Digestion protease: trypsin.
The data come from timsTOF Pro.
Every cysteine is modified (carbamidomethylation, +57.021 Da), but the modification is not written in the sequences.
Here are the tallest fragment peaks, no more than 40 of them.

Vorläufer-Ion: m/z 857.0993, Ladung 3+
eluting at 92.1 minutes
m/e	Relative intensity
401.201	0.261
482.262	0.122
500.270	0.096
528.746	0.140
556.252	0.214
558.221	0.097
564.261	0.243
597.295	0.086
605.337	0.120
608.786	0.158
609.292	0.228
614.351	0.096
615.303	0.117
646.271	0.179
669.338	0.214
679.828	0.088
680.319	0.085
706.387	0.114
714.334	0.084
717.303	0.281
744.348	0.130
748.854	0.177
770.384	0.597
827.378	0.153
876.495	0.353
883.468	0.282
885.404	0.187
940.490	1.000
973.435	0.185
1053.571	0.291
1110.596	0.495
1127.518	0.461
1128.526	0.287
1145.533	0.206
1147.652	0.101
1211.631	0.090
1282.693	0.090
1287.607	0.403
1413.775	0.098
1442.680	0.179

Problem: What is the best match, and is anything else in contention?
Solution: ATLDVDETGATAAAATGIGITLM(+15.99)SFR (confidence 99%)

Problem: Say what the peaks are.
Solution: {"b4": 401.201, "b5-H2O": 482.262, "b5": 500.270, "y4": 556.252, "b6-H2O": 597.295, "y5-CH4SO": 605.337, "b6": 615.303, "y5": 669.338, "y6-CH4SO": 706.387, "b7": 744.348, "y6": 770.384, "b8-H2O": 827.378, "y8-CH4SO": 876.495, "y7": 883.468, "y8": 940.490, "b10": 973.435, "y9": 1053.571, "y10": 1110.596, "b12-H2O": 1127.518, "b12-H2O 13C": 1128.526, "b12": 1145.533, "y11-CH4SO": 1147.652, "y11": 1211.631, "y12": 1282.693, "b14": 1287.607}

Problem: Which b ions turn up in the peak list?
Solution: b4, b5, b6, b7, b10, b12 and b14.